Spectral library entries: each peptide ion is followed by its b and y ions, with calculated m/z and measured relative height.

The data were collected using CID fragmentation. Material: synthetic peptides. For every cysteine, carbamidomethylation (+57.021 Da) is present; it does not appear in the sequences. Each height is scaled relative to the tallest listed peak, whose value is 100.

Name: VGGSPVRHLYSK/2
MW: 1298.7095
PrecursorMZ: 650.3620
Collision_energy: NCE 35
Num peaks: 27
214.119 2 b3+
234.145 27 y2+
301.151 3 b4+
327.190 5 b7++
395.720 6 b8++
397.208 53 y3+
398.203 14 b5+
451.764 3 y7++
452.262 37 b9++
497.272 4 b6+
500.290 34 y8++
510.292 26 y4+
533.793 70 b10++
572.317 31 y10++
577.309 65 b11++
600.828 39 y11++
653.373 5 b7+
790.432 38 b8+
803.452 15 y6+
902.521 2 y7+
903.516 100 b9+
999.573 32 y8+
1066.579 89 b10+
1086.605 1 y9+
1143.627 2 y10+
1153.611 25 b11+
1200.648 1 y11+

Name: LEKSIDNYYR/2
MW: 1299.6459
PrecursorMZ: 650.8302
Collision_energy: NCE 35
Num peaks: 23
243.134 4 b2+
286.176 1 b5++
338.182 4 y2+
365.661 1 y5++
371.229 5 b3+
422.203 2 y6++
458.261 9 b4+
465.719 1 y7++
501.246 4 y3+
529.767 100 y8++
563.774 1 b9++
571.345 6 b5+
594.288 8 y9++
615.289 56 y4+
686.372 32 b6+
730.315 28 y5+
800.415 1 b7+
843.400 25 y6+
930.432 77 y7+
963.478 2 b8+
1058.526 15 y8+
1126.542 3 b9+
1187.569 1 y9+

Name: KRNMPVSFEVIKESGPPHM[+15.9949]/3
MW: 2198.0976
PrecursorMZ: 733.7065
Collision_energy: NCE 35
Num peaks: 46
249.112 2 y4++
285.203 3 b2+
303.112 7 y2+
314.173 2 b5++
321.139 1 y6++
385.661 2 y7++
399.246 1 b3+
400.165 8 y3+
407.224 4 b7++
449.708 14 y8++
497.218 43 y4+
506.250 10 y9++
530.287 8 b4+
545.279 18 b9++
554.239 24 y5+
594.813 28 b10++
620.306 8 y11++
627.340 17 b5+
641.271 36 y6+
651.355 69 b11++
693.840 18 y12++
715.403 73 b12++
726.408 14 b6+
737.356 1 y13++
770.314 40 y7+
779.924 30 b13++
813.440 5 b7+
823.440 46 b14++
835.416 6 y15++
851.951 100 b15++
898.409 35 y8+
900.477 23 b16++
900.937 23 y16++
949.004 12 b17++
960.508 7 b8+
1011.493 14 y9+
1017.533 61 b18++
1036.009 8 y18++
1089.551 10 b9+
1110.561 7 y10+
1188.619 10 b10+
1239.604 2 y11+
1301.703 20 b11+
1386.672 1 y12+
1429.798 1 b12+
1473.704 1 y13+

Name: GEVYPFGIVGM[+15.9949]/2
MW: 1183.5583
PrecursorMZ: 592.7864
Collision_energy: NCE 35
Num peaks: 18
166.053 1 y1+
187.071 2 b2+
223.075 6 y2+
286.140 20 b3+
322.143 19 y3+
435.227 6 y4+
449.203 42 b4+
492.249 13 y5+
546.256 3 b5+
639.317 2 y6+
693.324 11 b6+
736.370 100 y7+
750.346 7 b7+
863.430 25 b8+
899.433 7 y8+
962.498 9 b9+
998.502 1 y9+
1019.520 9 b10+

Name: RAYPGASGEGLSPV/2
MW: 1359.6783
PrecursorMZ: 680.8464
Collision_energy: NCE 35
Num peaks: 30
215.139 30 y2+
228.146 1 b2+
302.171 20 y3+
352.180 1 b7++
391.209 32 b3+
415.255 1 y4+
445.212 1 b9++
472.277 2 y5+
473.723 1 b10++
488.262 1 b4+
530.265 8 b11++
545.283 1 b5+
573.781 35 b12++
601.319 2 y6+
616.320 10 b6+
622.307 9 b13++
658.341 6 y7+
703.352 6 b7+
745.373 6 y8+
760.374 2 b8+
816.410 1 y9+
873.431 1 y10+
889.416 10 b9+
946.438 3 b10+
970.484 38 y11+
1059.522 47 b11+
1133.547 2 y12+
1146.554 100 b12+
1204.584 1 y13+
1243.607 1 b13+

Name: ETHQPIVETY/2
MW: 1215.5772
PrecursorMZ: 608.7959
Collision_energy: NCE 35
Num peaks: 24
182.081 14 y1+
231.098 3 b2+
283.129 50 y2+
297.138 1 b5++
353.680 1 b6++
368.156 2 b3+
403.214 2 b7++
412.171 25 y3+
467.735 6 b8++
493.751 22 y8++
496.215 21 b4+
511.240 16 y4+
518.259 82 b9++
544.275 1 y9++
593.268 1 b5+
624.324 1 y5+
706.352 42 b6+
721.377 10 y6+
805.420 100 b7+
849.435 1 y7+
934.463 67 b8+
986.494 1 y8+
1035.510 24 b9+
1087.542 1 y9+

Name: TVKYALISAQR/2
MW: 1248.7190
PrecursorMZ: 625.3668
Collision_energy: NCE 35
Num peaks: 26
175.119 1 y1+
201.123 1 b2+
282.163 1 b5++
303.178 3 y2+
329.218 4 b3+
344.211 1 y6++
374.215 8 y3+
395.247 1 b7++
461.247 29 y4+
461.261 29 y8++
474.282 4 b9++
492.282 20 b4+
525.309 100 y9++
538.311 1 b10++
563.319 10 b5+
574.331 26 y5+
676.403 12 b6+
687.415 21 y6+
758.452 45 y7+
789.487 15 b7+
876.519 5 b8+
921.515 63 y8+
947.556 1 b9+
1049.610 10 y9+
1075.615 3 b10+
1148.679 1 y10+

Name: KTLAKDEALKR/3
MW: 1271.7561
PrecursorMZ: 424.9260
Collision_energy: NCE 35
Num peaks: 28
152.111 1 y2++
172.121 1 b3++
175.119 20 y1+
208.653 3 y3++
230.150 2 b2+
244.171 8 y4++
303.214 8 y2+
308.692 24 y5++
329.200 6 b6++
343.234 7 b3+
366.206 9 y6++
393.721 21 b7++
416.298 46 y3+
429.240 1 b8++
430.253 2 y7++
465.772 14 y8++
487.335 12 y4+
522.314 40 y9++
542.366 7 b5+
549.830 8 b10++
572.838 100 y10++
616.378 5 y5+
657.393 5 b6+
731.405 3 y6+
786.436 1 b7+
859.500 1 y7+
930.537 1 y8+
970.557 1 b9+

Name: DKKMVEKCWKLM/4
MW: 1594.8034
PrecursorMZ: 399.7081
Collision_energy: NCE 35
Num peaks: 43
124.746 1 b3+++
150.058 46 y1+
168.426 1 b4+++
196.122 1 y3++
201.449 19 b5+++
244.129 15 b2+
244.463 15 b6+++
252.136 7 b4++
263.142 21 y2+
289.152 3 y6+++
289.162 3 y4++
301.670 6 b5++
340.505 12 b8+++
365.189 19 y8+++
366.191 6 b6++
369.177 28 y5++
372.224 48 b3+
391.237 100 y3+
402.532 1 b9+++
408.869 10 y9+++
430.239 27 b7++
433.225 28 y6++
445.230 93 b10+++
451.568 43 y10+++
482.925 3 b11+++
494.266 43 y11+++
497.746 80 y7++
503.265 9 b4+
510.254 3 b8++
547.280 100 y8++
577.317 12 y4+
602.333 23 b5+
603.294 18 b9++
612.801 25 y9++
667.341 37 b10++
676.848 10 y10++
731.376 4 b6+
737.347 8 y5+
859.471 1 b7+
865.442 3 y6+
994.485 1 y7+
1019.501 1 b8+
1205.581 1 b9+

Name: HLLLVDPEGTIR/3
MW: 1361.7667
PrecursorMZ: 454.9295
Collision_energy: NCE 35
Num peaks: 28
175.119 1 y1+
195.129 1 y3++
223.640 1 y4++
239.163 1 b4++
251.150 1 b2+
288.697 7 b5++
336.687 100 y6++
346.211 10 b6++
364.234 2 b3+
389.251 2 y3+
394.201 33 y7++
394.737 33 b7++
443.735 2 y8++
446.272 25 y4+
459.258 1 b8++
477.318 16 b4+
487.769 3 b9++
500.277 1 y9++
538.293 2 b10++
575.315 4 y5+
576.387 24 b5+
613.361 1 y11++
672.367 17 y6+
691.414 69 b6+
787.394 4 y7+
788.466 2 b7+
917.509 1 b8+
974.531 1 b9+

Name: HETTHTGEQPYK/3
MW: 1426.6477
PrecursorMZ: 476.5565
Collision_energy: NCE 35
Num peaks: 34
134.058 1 b2++
147.113 13 y1+
204.118 1 y3++
235.106 8 b4++
267.109 37 b2+
268.147 4 y4++
303.635 39 b5++
310.176 10 y2+
332.669 7 y5++
354.159 48 b6++
361.179 3 y6++
368.156 4 b3+
382.670 10 b7++
407.229 37 y3+
411.703 48 y7++
447.191 42 b8++
469.204 11 b4+
480.233 4 y8++
511.220 100 b9++
530.757 4 y9++
535.287 14 y4+
559.747 18 b10++
581.280 28 y10++
606.263 26 b5+
641.278 64 b11++
645.802 58 y11++
664.330 12 y5+
707.311 2 b6+
721.352 64 y6+
764.332 1 b7+
822.399 55 y7+
893.375 1 b8+
959.458 1 y8+
1021.433 6 b9+